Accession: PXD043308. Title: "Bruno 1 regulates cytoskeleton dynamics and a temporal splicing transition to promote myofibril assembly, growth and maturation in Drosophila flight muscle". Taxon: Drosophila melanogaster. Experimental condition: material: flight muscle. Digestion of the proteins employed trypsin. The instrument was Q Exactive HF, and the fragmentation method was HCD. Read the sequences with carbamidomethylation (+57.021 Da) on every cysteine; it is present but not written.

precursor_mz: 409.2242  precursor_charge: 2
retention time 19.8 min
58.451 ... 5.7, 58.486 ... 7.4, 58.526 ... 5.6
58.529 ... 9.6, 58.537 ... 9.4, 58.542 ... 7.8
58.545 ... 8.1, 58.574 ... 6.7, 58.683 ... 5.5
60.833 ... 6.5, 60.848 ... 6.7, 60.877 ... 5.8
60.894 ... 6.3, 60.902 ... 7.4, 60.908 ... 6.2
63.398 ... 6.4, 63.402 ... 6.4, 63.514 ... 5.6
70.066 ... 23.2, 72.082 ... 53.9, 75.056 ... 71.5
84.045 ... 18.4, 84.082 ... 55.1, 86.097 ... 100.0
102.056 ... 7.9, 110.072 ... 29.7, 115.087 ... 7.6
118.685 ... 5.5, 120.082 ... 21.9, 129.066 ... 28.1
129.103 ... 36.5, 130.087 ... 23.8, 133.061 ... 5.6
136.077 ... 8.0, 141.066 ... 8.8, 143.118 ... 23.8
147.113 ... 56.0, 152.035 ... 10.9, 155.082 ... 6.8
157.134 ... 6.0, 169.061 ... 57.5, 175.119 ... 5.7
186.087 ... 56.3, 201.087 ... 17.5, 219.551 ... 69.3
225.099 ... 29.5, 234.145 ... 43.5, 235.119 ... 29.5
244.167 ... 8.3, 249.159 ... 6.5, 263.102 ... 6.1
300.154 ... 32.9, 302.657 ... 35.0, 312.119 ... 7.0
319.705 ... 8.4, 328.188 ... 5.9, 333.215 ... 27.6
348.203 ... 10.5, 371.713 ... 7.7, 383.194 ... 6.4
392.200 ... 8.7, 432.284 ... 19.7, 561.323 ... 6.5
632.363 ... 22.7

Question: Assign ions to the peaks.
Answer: y(1)+ +K = 147.113 | y(2)+ +S = 234.145 | y(3)+ +V = 333.215 | y(4)+ +V = 432.284 | y(5)+ +E = 561.323 | y(6)+ +A = 632.363 | b(2)+ +GQ = 186.087 | y(1)-H2O+ = 129.103 | y(1)-NH3+ = 130.087 | y(7)-H2O++ = 371.713 | b(2)-NH3+ = 169.061 | internal-AEV = 300.154 | internal-EVV = 328.188 | imm(V) = 72.082 | imm(E-H2O) = 84.045 | imm(K-NH3) = 84.082 | imm(E) = 102.056

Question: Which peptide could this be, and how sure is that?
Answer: GQAEVVSK (prob. 99%)

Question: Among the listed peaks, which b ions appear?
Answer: b2.

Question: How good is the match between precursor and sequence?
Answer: Taking 409.2243 as the calculated m/z, the error equals -0.3 ppm.

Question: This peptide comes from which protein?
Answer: Ribosome-releasing factor 2, mitochondrial (mRRF2, Q9VCX4), residues 360 to 367; number of other genes with the same peptide: 1.

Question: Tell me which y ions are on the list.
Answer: y1, y2, y3, y4, y5 and y6.